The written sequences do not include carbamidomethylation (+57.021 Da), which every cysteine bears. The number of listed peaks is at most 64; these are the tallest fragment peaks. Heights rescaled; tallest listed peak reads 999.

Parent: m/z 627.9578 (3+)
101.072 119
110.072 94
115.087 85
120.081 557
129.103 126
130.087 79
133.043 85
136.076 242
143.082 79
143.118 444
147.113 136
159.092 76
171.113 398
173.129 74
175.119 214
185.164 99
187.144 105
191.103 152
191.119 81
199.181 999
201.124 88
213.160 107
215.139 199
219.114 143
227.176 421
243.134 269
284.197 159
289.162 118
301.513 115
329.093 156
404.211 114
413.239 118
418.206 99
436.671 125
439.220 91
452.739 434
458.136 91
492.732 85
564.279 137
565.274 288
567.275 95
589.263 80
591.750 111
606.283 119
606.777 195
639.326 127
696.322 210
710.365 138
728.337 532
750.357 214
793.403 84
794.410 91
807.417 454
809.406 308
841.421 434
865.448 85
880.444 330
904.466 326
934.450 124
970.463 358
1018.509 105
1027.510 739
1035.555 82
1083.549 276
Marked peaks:
175.119,y1 +R
639.326,y5
710.365,y6 +A
807.417,y7 +P
404.211,y7^2
904.466,y8 +P
452.739,y8^2
1018.509,y9 +N
418.206,y3-17
565.274,y4-17
329.093,b3-18
458.136,b4-18
101.072,imm(Q)
120.081,imm(F)
133.043,imm(C(cam))
136.076,imm(Y)
Leading candidate: EGCEFLQNPPAGFYPR (confidence 0.90)
Molecular formula: C85H120N22O25S
Calculated monoisotopic mass: 1880.8516 Da
Mass error: +0.0 ppm
Bond coverage: 6 of 15
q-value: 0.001
Organism: Gallus gallus
Observed mass: 1880.852 Da
Order taken from the database: E1-Q7, G12-P15

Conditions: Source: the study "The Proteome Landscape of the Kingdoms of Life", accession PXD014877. Sample conditions: organism: Gallus gallus; fraction: high-pH fraction 7. The protein sample was treated with trypsin for digestion. Instrument and fragmentation method: Q Exactive, HCD.